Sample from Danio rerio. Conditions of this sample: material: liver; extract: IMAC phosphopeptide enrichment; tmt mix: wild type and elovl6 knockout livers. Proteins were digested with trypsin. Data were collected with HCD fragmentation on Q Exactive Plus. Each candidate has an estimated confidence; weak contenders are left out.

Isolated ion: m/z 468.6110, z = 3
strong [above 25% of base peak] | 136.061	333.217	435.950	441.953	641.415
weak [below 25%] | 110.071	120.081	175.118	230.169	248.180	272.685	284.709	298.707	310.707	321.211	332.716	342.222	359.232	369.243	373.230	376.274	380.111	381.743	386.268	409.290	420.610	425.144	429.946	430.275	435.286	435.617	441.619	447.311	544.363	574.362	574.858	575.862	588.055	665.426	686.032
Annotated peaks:
230.169: cleaved tag
272.685: y3^2+
298.707: b3^2+
321.211: y4^2+
333.217: b4-H3PO4^2+
376.274: y1
381.743: b5-H3PO4^2+
386.268: b1
435.950: parent-H3PO4^3+
447.311: y2
544.363: y3
641.415: y4
665.426: b4-H3PO4
Potential peptides:
* [+229.1629]-RPLS[+79.9663]PPAK[+229.1629] (0.99)
Elemental formula: C55[13C]8H109N14[15N]2O17P
Precursor error: +0.6 ppm
Matched intensity: 55%
Bonds covered: 6 of 7
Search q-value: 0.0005
Protein match: Zinc finger CCCH domain-containing protein 18 (zc3h18, Q1LUE5)
Protein positions: 1078-1085
Protein's organism: Danio rerio
Measured neutral mass: 1402.811 Da
Order taken from the database: P2-L3